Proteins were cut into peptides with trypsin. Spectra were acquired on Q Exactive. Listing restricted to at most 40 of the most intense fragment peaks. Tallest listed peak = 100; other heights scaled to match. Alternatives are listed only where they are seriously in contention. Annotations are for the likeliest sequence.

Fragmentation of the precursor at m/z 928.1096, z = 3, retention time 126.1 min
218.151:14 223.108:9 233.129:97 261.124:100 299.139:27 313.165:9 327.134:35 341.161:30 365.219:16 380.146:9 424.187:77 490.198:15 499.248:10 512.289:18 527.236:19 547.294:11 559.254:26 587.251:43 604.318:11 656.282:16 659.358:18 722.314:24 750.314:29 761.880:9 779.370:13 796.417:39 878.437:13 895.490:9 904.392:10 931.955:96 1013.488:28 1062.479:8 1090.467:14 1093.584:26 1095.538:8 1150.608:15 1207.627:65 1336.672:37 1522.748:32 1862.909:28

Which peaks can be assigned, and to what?
y2 +AK 218.151
y3 +F 365.219
y4 +F 512.289
y5 +F 659.358
y6 +H 796.417
y7 +V 895.490
y9 +PT 1093.584
y9^2 547.294
y10 +G 1150.608
y11 +G 1207.627
y11^2 604.318
y12 +E 1336.672
y13 +W 1522.748
y13^2 761.880
y16 +PGW 1862.909
y16^2 931.955
y17^2 +Y 1013.488
b18^2 1062.479
internal PY-CO 233.129
internal PY 261.124
internal YY-CO 299.139
internal YY 327.134
internal PGW 341.161
internal PYY 424.187
internal YYY 490.198
internal PYYY 587.251
internal PGWWE 656.282
internal PYYYY 750.314

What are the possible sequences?
VAPYYYYPGWWEGGPTVHFFFAK [confident, 99%]

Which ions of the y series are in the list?
y2, y3, y4, y5, y6, y7, y9, y10, y11, y12, y13, y16 and y17.

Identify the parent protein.
TRAP dicarboxylate transporter-DctP subunit (Pden_1563, A1B2B9), residues 238 to 260.

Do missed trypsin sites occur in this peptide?
None.